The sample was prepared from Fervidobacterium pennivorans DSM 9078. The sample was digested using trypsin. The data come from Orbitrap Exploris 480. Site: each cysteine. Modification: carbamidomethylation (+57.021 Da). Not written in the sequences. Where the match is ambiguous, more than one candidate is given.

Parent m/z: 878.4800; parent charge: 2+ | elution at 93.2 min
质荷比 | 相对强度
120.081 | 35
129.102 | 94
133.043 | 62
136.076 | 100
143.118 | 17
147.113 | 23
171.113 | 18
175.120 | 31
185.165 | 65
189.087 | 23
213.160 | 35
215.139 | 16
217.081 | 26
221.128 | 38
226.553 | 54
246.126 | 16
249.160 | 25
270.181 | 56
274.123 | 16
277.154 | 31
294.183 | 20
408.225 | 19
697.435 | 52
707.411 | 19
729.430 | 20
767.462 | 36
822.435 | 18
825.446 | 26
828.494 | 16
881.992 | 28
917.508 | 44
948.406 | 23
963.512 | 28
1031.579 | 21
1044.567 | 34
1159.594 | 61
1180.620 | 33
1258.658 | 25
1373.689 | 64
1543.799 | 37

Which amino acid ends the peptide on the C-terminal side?
R, arginine.

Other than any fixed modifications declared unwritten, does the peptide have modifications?
No, none to report.

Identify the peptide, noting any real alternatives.
VIGIDVDSEVLQIAER
Confidence: confident, 99%

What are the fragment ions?
- y1, 175.120
- y6, 729.430
- y7, 828.494
- y9, 1044.567
- y10, 1159.594
- y11, 1258.658
- y12, 1373.689
- y14, 1543.799
- b2, 213.160
- b3, 270.181
- a2, 185.165

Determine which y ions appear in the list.
y1, y6, y7, y9, y10, y11, y12 and y14.

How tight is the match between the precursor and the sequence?
From the calculated m/z, 878.4780, an error of +2.3 ppm follows.